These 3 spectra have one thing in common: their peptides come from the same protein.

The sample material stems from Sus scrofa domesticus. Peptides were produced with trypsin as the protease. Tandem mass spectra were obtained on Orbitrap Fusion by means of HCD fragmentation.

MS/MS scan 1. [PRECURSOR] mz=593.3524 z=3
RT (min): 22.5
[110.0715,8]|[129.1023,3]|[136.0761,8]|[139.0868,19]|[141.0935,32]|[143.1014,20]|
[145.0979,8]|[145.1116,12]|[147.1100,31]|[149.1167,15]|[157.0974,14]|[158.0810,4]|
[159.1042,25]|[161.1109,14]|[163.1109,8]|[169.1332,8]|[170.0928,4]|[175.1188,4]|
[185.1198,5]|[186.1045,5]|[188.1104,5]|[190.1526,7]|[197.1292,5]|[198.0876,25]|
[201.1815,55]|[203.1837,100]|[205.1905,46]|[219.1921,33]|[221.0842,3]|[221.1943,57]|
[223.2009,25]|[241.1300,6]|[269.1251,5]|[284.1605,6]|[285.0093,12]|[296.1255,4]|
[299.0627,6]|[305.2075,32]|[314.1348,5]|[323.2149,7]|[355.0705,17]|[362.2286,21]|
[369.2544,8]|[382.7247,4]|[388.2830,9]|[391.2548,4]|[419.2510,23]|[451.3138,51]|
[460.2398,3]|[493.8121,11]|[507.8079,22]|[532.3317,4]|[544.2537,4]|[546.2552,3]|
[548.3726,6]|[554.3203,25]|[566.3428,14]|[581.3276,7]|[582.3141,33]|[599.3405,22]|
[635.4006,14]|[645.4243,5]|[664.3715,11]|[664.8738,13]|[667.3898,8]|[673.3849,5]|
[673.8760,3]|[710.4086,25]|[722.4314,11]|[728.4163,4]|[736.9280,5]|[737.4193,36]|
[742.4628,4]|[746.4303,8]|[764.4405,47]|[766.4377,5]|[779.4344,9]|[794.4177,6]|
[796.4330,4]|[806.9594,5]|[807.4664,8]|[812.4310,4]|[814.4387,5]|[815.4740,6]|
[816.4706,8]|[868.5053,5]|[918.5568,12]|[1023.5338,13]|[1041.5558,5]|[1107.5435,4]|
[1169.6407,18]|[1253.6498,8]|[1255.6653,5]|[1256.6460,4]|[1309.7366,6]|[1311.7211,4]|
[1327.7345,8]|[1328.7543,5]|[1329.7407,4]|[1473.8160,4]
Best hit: [iTRAQ8plex]-GGYK[iTRAQ8plex]PTDK[iTRAQ8plex]
Probability correct: 99%
Other contenders: nothing close
What each peak is: 451.3138 y1, 764.4405 y4, 582.3141 b3, 305.2075 intact tag, 554.3203 a3, 419.2510 b2, 507.8079 b4²⁺, 362.2286 b1, 566.3428 y2, 664.8738 b7²⁺+i, 664.3715 b7²⁺, 136.0761 immonium Y, 1327.7345 b7, 667.3898 y3, 746.4303 y4-H2O, 1309.7366 b7-H2O, 314.1348 int. PTD, 391.2548 a2, 382.7247 y4²⁺

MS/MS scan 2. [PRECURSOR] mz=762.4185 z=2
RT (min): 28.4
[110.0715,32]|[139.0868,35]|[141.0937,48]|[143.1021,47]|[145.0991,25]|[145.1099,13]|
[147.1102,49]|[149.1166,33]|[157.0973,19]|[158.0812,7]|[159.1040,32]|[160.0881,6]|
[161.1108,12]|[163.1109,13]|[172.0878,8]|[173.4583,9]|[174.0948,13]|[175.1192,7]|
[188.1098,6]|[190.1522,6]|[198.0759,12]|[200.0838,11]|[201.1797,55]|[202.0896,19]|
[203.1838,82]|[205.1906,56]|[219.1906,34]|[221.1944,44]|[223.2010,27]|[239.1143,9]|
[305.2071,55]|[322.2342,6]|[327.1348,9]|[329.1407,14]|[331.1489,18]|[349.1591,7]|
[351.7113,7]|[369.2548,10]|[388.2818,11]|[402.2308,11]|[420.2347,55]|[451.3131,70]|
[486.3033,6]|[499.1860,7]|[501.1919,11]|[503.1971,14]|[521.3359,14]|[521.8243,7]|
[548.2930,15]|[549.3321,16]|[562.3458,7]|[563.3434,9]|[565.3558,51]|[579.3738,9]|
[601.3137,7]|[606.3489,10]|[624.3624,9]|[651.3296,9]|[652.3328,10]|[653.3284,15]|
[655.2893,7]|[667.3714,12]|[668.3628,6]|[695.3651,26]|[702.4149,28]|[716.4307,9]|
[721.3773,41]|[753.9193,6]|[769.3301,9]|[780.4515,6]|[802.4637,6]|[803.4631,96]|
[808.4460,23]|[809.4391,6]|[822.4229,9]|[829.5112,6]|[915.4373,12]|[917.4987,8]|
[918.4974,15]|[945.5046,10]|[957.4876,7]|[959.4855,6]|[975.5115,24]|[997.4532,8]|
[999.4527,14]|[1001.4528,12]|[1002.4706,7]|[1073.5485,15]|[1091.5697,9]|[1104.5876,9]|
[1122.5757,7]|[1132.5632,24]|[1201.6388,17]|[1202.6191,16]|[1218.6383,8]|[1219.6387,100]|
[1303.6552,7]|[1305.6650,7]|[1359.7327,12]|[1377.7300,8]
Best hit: [iTRAQ8plex]-PFGN[Deamidated]THNK[iTRAQ8plex]
Probability correct: 99%
Other contenders: nothing close
What each peak is: 803.4631 y4, 451.3131 y1, 565.3558 y2, 721.3773 b4, 110.0715 immonium H, 702.4149 y3, 975.5115 y6, 549.3321 b2, 918.4974 y5, 521.3359 a2, 402.2308 y4²⁺, 606.3489 b3, 822.4229 b5, 1122.5757 y7, 957.4876 y6-H2O, 753.9193 precursor-NH3²⁺, 959.4855 b6

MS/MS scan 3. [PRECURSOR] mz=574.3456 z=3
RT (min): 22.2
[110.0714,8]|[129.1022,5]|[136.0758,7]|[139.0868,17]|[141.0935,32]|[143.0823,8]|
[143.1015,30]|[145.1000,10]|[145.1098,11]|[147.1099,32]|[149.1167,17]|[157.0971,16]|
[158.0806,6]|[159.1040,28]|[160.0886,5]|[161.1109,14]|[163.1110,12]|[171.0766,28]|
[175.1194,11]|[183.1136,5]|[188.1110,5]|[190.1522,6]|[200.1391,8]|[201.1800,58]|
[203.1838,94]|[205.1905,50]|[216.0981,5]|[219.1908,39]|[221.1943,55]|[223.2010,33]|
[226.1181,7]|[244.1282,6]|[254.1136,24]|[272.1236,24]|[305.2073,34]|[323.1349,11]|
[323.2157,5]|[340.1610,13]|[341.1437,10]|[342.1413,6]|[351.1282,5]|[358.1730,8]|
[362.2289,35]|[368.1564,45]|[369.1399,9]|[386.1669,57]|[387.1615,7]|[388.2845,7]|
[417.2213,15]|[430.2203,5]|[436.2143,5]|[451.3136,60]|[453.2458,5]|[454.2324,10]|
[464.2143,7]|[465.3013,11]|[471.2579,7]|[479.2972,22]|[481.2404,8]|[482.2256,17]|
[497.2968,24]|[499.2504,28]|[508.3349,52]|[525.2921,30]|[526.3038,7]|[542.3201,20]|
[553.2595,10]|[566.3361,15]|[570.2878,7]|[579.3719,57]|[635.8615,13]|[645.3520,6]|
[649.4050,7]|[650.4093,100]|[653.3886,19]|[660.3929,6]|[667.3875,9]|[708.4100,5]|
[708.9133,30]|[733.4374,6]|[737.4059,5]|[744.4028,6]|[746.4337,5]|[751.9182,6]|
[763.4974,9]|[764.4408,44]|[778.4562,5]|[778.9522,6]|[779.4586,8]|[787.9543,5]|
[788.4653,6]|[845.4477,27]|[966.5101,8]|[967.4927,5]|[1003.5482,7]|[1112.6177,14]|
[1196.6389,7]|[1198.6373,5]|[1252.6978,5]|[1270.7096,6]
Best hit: [iTRAQ8plex]-GYK[iTRAQ8plex]PTDK[iTRAQ8plex]
Probability correct: 99%
Other contenders: nothing close
What each peak is: 451.3136 y1, 764.4408 y4, 362.2289 b1, 305.2073 intact tag, 525.2921 b2, 497.2968 a2, 479.2972 b3²⁺, 566.3361 y2, 635.8615 b6²⁺, 667.3875 y3, 136.0758 immonium Y, 1270.7096 b6, 1252.6978 b6-H2O, 746.4337 y4-H2O

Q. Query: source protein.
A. Creatine kinase M-type (CKM, Q5XLD3).

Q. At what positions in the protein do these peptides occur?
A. PFGNTHNK (2-9), GGYKPTDK (98-105), GYKPTDK (99-105).

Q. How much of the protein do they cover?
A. In residues: 16 of 381, or 4%.